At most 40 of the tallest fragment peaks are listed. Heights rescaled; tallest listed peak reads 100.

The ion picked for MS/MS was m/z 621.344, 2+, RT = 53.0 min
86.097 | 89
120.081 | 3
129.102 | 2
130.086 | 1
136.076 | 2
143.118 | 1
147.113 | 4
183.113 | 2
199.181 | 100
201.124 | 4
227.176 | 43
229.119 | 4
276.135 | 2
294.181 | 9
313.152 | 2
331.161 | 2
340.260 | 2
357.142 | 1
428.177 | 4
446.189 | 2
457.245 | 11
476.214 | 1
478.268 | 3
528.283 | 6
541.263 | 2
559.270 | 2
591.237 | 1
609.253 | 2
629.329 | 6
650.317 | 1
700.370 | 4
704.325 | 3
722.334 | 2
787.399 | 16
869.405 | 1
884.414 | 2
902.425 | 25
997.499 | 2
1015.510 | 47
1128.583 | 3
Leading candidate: LILDSATAYFK
Conf.: 99%
Next best: none found
Chemical formula: C59H92N12O17
Monoisotopic mass: 1240.6703 Da
Bond coverage: 9 of 10
Organism: Photorhabdus laumondii
Order not fixed by the main ion series: none
Ion assignments:
86.097 | 89 imm L/I
120.081 | 3 imm F
129.102 | 2 y1-H2O
130.086 | 1 y1-NH3
136.076 | 2 imm Y
143.118 | 1 ?
147.113 | 4 y1
183.113 | 2 ?
199.181 | 100 a2
201.124 | 4 int LD-CO
227.176 | 43 b2
229.119 | 4 int LD
276.135 | 2 ?
294.181 | 9 y2
313.152 | 2 ?
331.161 | 2 int SATA
340.260 | 2 b3
357.142 | 1 ?
428.177 | 4 ?
446.189 | 2 ?
457.245 | 11 y3
476.214 | 1 ?
478.268 | 3 ?
528.283 | 6 y4
541.263 | 2 ?
559.270 | 2 ?
591.237 | 1 ?
609.253 | 2 ?
629.329 | 6 y5
650.317 | 1 ?
700.370 | 4 y6
704.325 | 3 ?
722.334 | 2 ?
787.399 | 16 y7
869.405 | 1 ?
884.414 | 2 y8-H2O
902.425 | 25 y8
997.499 | 2 y9-H2O
1015.510 | 47 y9
1128.583 | 3 ?

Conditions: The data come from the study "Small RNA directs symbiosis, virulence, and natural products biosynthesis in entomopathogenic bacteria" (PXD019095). Sampled organism(s): Photorhabdus laumondii. The proteins were cleaved with trypsin. Which instrument? Q Exactive.